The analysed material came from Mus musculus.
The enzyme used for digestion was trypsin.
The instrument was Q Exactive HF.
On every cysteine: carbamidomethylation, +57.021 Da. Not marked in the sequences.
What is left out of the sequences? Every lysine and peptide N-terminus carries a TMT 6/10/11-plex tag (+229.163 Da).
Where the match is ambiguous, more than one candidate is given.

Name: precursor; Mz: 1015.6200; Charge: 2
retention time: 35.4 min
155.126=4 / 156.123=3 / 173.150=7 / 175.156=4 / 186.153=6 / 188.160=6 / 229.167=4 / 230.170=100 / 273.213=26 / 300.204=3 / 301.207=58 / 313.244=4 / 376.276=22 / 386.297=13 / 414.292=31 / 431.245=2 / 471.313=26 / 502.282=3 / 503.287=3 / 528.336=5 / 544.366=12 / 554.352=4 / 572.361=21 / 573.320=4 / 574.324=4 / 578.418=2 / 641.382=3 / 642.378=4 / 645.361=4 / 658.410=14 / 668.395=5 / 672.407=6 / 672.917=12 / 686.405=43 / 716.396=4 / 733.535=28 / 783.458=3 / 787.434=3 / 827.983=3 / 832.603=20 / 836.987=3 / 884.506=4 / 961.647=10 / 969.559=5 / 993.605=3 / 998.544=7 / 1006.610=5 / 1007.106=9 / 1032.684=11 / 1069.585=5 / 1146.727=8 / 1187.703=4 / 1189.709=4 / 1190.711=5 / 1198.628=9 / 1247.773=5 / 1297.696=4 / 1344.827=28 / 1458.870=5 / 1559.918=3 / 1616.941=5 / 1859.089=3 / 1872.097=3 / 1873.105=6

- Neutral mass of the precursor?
  Taking the proton mass 1.00728 off the m/z and then multiplying by 2 gives 2029.225 Da.

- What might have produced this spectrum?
  ALGTNPTNAEVKK [very strong]

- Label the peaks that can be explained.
  230.170: cleaved tag | 273.213: a1 | 301.207: b1 | 376.276: y1 | 386.297: a2 | 414.292: b2 | 471.313: b3 | 544.366: a4 | 554.352: b4-18 | 572.361: b4 | 658.410: a5 | 668.395: b5-18 | 672.917: y8(2+) | 686.405: b5 | 733.535: y2 | 783.458: b6 | 827.983: b12(2+) | 832.603: y3 | 884.506: b7 | 961.647: y4 | 998.544: b8 | 1006.610: precursor-18(2+) | 1007.106: precursor-17(2+) | 1032.684: y5 | 1069.585: b9 | 1146.727: y6 | 1198.628: b10 | 1247.773: y7 | 1297.696: b11 | 1344.827: y8 | 1458.870: y9 | 1559.918: y10 | 1616.941: y11

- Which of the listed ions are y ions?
  y1, y2, y3, y4, y5, y6, y7, y8, y9, y10 and y11.

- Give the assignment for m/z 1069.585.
  The ion observed at m/z 1069.585 is b9. It represents the first 9 residues (ALGTNPTNA), charge 1+.

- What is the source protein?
  Myosin light chain 1/3, skeletal muscle isoform (Myl1, P05977), residues 75 to 87.

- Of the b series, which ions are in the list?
  b1, b2, b3, b4, b5, b6, b7, b8, b9, b10, b11 and b12.